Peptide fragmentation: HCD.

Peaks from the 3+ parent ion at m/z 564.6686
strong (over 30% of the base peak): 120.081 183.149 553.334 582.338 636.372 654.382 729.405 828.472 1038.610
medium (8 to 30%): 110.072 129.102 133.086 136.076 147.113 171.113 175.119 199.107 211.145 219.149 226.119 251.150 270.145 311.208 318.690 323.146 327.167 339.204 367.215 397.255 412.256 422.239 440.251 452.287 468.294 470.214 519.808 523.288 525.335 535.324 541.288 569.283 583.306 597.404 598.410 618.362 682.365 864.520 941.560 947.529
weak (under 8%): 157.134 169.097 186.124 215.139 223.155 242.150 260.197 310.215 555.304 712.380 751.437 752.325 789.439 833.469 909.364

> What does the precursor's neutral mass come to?
It is 1690.984 Da, since (m/z − 1.00728) × 3 gives that value.

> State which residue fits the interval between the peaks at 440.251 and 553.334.
The spacing comes out at 113.083. That corresponds to leucine or isoleucine (L/I), residue mass 113.084.

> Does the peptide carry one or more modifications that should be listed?
No reportable modification.

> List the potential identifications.
TPAGLITPIVFNAHIK
Posterior probability: 0.98

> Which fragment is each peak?
147.113 [y1] | 260.197 [y2] | 397.255 [y3] | 468.294 [y4] | 582.338 [y5] | 729.405 [y6] | 828.472 [y7] | 941.560 [y8] | 1038.610 [y9] | 519.808 [y9(2+)] | 199.107 [b2] | 270.145 [b3] | 327.167 [b4] | 440.251 [b5] | 553.334 [b6] | 654.382 [b7] | 751.437 [b8] | 864.520 [b9] | 129.102 [y1-H2O] | 712.380 [y6-NH3] | 618.362 [y11-NH3(2+)] | 422.239 [b5-H2O] | 535.324 [b6-H2O] | 636.372 [b7-H2O] | 171.113 [a2] | 242.150 [a3] | 412.256 [a5] | 169.097 [int. PA] | 183.149 [int. PI-CO] | 211.145 [int. PI] | 215.139 [int. IT] | 223.155 [int. HI-CO] | 226.119 [int. PAG] | 251.150 [int. HI] | 310.215 [int. PIV] | 323.146 [int. NAH] | 339.204 [int. PAGL] | 452.287 [int. PAGLI] | 470.214 [int. FNAH] | 110.072 [immonium H] | 120.081 [immonium F]